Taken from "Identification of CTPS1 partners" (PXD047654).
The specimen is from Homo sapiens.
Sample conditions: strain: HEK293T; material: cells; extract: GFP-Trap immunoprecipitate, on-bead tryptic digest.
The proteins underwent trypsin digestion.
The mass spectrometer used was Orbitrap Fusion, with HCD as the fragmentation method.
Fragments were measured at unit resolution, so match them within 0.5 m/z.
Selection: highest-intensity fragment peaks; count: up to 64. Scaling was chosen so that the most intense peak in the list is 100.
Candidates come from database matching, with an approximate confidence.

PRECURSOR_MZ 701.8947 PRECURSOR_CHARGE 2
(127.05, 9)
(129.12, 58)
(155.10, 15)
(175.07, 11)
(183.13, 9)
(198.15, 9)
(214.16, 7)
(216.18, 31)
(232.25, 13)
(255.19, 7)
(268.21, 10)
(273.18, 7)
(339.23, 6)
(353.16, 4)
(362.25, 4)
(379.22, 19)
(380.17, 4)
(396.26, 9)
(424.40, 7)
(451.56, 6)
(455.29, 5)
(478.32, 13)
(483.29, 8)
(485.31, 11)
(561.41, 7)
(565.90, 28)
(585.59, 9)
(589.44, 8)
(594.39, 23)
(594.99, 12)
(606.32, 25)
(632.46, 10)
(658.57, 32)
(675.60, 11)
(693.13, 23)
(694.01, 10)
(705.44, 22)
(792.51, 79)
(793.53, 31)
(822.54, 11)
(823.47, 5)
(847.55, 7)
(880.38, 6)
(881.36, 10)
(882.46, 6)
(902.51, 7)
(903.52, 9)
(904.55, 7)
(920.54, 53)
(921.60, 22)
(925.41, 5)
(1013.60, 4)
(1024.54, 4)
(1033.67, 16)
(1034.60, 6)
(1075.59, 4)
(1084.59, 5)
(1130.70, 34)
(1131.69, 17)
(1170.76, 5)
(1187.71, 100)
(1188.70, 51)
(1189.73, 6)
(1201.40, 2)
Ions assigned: y1 at 175.07, y2 at 232.25, y3 at 379.22, y4 at 478.32, y5 at 606.32, y6 at 705.44, y7 at 792.51, y8 at 920.54, y9 at 1033.67, y10 at 1130.70, y10^2 at 565.90, y11 at 1187.71, y12^2 at 658.57, b2 at 216.18, b3 at 273.18, b5 at 483.29, b9 at 925.41, b10 at 1024.54, y2-H2O at 214.16, y3-NH3 at 362.25, y5-NH3 at 589.44, y8-H2O at 902.51, y8-NH3 at 903.52, y11-NH3 at 1170.76, y11-H2O^2 at 585.59, b2-H2O at 198.15, b3-H2O at 255.19, a5 at 455.29, b6-NH3 or y11^2 at 594.39, precursor-H2O^2 at 693.13, y3 13C at 380.17, y7 13C at 793.53, y8-NH3 13C at 904.55, y8 13C at 921.60, y9 13C at 1034.60, y10 13C at 1131.69, y11 13C at 1188.70
Suggested sequence: SKGPLQSVQVFGR, near certain
Mods: none
Monoisotopic mass: 1401.7728 Da
Explained intensity: 74%
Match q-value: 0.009
Protein match: Small ribosomal subunit protein uS9 (RPS16, P62249)
Observed mass: 1401.775 Da
Order not shown by the fragments: none